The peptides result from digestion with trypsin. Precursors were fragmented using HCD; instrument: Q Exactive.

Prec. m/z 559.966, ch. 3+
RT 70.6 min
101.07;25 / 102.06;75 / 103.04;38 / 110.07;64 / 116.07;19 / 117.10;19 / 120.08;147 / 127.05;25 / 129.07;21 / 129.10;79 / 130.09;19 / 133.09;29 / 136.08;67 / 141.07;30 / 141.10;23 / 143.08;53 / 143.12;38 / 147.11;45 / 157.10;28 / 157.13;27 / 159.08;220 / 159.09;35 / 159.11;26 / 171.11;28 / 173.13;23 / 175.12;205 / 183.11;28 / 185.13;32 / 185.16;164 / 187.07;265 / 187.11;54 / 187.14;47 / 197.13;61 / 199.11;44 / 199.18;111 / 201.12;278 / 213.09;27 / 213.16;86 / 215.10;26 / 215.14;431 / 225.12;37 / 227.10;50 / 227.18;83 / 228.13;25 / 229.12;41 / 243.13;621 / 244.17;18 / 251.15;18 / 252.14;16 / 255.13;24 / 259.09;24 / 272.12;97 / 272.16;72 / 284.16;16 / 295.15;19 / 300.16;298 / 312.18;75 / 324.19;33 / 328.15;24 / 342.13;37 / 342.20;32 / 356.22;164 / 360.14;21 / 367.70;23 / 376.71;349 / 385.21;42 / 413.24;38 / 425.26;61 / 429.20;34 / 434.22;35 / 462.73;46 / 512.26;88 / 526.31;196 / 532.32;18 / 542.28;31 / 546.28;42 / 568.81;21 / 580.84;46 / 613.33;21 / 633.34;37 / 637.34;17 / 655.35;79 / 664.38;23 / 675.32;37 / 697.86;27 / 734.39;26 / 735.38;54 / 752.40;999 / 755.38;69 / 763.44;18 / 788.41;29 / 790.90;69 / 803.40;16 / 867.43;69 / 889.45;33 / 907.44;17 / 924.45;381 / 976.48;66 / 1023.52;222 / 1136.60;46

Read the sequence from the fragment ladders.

For precursor m/z 559.966 and charge 3+: neutral mass 1676.876 Da.

From the C-terminus, the y series, with water plus one proton (19.018) as its origin:
y1 175.12: +156.10 = R
y2 312.18: +137.06 = H
y3 425.26: +113.08 = L/I
y4 526.31: +101.05 = T
y6 752.40: +226.09 = a mass that would fit E + P
y7 867.43: +115.03 = D
y8 924.45: +57.02 = G
y10 1136.60: +212.15 = a mass that would fit L/I + V
From the last y ion to the intact peptide (MH+): 541.28 = residues not identified by this step

b ladder, starting at 1.007 for a proton, read from the N-terminus:
b? 187.07: +186.06 = a mass that would fit W, or A + D, or E + G
b? 300.16: +113.09 = L/I
b? 413.24: +113.08 = L/I
b? 542.28: +129.04 = E

Result: <gap 186.06>LLE<gap 212.15>GD<gap 226.09>TLHR, incomplete where a mass is shown. L is written for L/I.

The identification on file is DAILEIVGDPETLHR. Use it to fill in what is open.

Gap 186.06 -> DA (186.064)
Gap 212.15 -> IV (212.152)
Gap 226.09 -> PE (226.095)
Its calculated mass is 1676.873 Da, and the precursor gives 1676.876.

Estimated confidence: 99%
Assignments:
| m/z | ion |
|---|---|
| 175.12 | y1 |
| 312.18 | y2 |
| 425.26 | y3 |
| 526.31 | y4 |
| 752.40 | y6 |
| 376.71 | y6(2+) |
| 867.43 | y7 |
| 434.22 | y7(2+) |
| 924.45 | y8 |
| 462.73 | y8(2+) |
| 512.26 | y9(2+) |
| 1136.60 | y10 |
| 568.81 | y10(2+) |
| 187.07 | b2 |
| 300.16 | b3 |
| 413.24 | b4 |
| 542.28 | b5 |
| 295.15 | y2-17 |
| 734.39 | y6-18 |
| 735.38 | y6-17 |
| 367.70 | y6-18(2+) |
| 159.08 | a2 |
| 272.16 | a3 |
| 129.10 | int. VG-28 |
| 157.10 | int. VG |
| 157.13 | int. AI-28 |
| 185.13 | int. AI |
| 185.16 | int. IV-28 |
| 187.14 | int. TL-28 |
| 197.13 | int. TL-18 |
| 199.11 | int. PE-28 |
| 199.18 | int. IL-28 |
| 213.09 | int. DP |
| 213.16 | int. IV |
| 215.14 | int. TL |
| 225.12 | int. LE-18 |
| 227.10 | int. PE |
| 227.18 | int. IL |
| 243.13 | int. LE |
| 251.15 | int. LH |
| 272.12 | int. VGD |
| 324.19 | int. EIV-18 |
| 328.15 | int. PET |
| 342.13 | int. DPE |
| 342.20 | int. EIV |
| 356.22 | int. ILE |
| 385.21 | int. IVGD |
| 102.06 | E immonium |
| 110.07 | H immonium |